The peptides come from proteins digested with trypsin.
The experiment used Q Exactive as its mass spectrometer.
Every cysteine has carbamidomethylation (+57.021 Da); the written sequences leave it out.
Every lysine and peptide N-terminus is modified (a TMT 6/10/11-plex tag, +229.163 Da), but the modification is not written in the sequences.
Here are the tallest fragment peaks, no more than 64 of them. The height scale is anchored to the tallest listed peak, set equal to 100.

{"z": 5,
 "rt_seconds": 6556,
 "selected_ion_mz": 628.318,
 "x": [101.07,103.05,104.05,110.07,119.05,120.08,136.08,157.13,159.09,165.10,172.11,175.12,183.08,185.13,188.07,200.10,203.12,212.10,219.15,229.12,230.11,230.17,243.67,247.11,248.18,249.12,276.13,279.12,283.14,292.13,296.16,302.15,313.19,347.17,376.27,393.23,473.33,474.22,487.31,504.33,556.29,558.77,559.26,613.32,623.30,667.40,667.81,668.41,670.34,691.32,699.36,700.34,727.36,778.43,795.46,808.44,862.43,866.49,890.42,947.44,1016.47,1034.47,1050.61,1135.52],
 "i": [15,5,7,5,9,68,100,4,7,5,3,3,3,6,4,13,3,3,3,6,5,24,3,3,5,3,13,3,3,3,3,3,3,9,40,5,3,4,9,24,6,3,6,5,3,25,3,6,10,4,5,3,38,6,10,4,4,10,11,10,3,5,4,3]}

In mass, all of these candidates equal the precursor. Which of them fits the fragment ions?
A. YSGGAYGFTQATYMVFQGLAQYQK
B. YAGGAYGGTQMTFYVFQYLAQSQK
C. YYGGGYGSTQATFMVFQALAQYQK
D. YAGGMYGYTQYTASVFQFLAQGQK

C, namely YYGGGYGSTQATFMVFQALAQYQK. The b and y ions that match come to 6 for A, 3 for B, 16 for C and 3 for D.

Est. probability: 0.90
Ions assigned:
136.08: imm. Y
120.08: imm. F
376.27: y1+
727.36: b5+
667.40: y3+
504.33: y2+
230.17: tag ion
101.07: imm. Q
200.10: int(QA)
276.13: int(FQ)
890.42: b6+
866.49: y5+
670.34: b4+
947.44: b7+
795.46: y4+
487.31: y2-NH3+
347.17: int(FQA)
104.05: imm. M
556.29: b2+
185.13: int(AL)
778.43: y11++
393.23: b1+
613.32: b3+
230.11: int(TQ)
699.36: a5+
1034.47: b8+
157.13: int(AL-CO)
1050.61: y7+
862.43: a6+
313.19: int(QAL)
249.12: int(TF)
212.10: int(TQ-H2O)
1016.47: b8-H2O+
172.11: int(QA-CO)
279.12: int(FM)
1135.52: b9+
292.13: int(QY)